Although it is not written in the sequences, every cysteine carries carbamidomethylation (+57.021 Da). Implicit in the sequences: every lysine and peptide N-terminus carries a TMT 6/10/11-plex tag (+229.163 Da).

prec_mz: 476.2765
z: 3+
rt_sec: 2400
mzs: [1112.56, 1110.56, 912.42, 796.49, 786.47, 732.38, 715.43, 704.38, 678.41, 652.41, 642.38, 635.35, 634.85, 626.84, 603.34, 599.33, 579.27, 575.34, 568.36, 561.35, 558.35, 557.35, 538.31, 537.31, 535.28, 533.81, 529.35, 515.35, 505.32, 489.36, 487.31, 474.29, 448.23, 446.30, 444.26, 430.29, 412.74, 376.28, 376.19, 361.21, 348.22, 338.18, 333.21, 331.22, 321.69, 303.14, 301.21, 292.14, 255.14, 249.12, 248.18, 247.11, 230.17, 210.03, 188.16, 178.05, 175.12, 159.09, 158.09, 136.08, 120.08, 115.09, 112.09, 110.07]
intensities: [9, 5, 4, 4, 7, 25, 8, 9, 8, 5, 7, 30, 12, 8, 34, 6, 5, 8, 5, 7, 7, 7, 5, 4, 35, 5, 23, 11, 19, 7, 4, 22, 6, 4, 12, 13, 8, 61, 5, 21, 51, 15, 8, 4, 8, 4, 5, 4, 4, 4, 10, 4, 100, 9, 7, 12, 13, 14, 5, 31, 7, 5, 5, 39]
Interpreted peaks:
230.17 → whole tag
376.28 → y1
348.22 → y3 2+
603.34 → b3
136.08 → imm. Y
732.38 → b4
474.29 → b2
361.21 → b1
515.35 → y2-NH3
704.38 → a4
412.74 → y4 2+
575.34 → a3
678.41 → y3-NH3
333.21 → a1
112.09 → imm. R-NH3
533.81 → y6 2+
446.30 → a2
Best hit: MLEEYRK [98%]
Modified residues: only the fixed ones; Elemental formula: C58[13C]8H109N13[15N]2O17S; Precursor mass error: +1.5 ppm; Bonds covered: 5 of 6; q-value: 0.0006

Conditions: The protein sample was treated with trypsin for digestion.